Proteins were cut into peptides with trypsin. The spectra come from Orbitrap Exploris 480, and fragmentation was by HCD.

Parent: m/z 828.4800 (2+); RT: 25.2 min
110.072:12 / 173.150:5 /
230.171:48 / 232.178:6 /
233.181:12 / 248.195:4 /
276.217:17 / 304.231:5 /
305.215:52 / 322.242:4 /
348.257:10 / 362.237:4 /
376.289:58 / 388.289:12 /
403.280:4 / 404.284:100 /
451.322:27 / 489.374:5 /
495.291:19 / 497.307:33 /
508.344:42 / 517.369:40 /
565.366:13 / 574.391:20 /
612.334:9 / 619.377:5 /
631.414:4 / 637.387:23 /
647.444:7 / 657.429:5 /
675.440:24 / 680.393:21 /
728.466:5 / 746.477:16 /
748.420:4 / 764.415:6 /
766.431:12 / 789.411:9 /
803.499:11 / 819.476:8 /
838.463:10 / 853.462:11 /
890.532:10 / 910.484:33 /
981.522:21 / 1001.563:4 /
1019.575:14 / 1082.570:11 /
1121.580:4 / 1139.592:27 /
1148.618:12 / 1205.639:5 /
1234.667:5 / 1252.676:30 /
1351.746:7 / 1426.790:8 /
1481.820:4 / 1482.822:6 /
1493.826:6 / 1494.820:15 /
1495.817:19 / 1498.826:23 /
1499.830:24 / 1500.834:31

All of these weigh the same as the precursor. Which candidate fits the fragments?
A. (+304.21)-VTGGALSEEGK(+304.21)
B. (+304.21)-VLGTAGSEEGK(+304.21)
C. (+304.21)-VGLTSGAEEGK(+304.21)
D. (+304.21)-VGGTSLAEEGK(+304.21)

The answer is B. Series b and y, matched ions: 13 for A, 20 for B, 15 for C and 12 for D.

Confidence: 0.99
Labelled peaks: y1 = 451.322; y2 = 508.344; y3 = 637.387; y4 = 766.431; y5 = 853.462; y6 = 910.484; y7 = 981.522; y8 = 1082.570; y9 = 1139.592; y10 = 1252.676; b1 = 404.284; b2 = 517.369; b3 = 574.391; b4 = 675.440; b5 = 746.477; b6 = 803.499; b7 = 890.532; b8 = 1019.575; b9 = 1148.618; b10 = 1205.639; y3-H2O = 619.377; y4-H2O = 748.420; y9-H2O = 1121.580; y10-H2O = 1234.667; b4-H2O = 657.429; b5-H2O = 728.466; b8-H2O = 1001.563; a1 = 376.289; a2 = 489.374; a4 = 647.444; prec-H2O 2+ = 819.476; intact tag = 305.215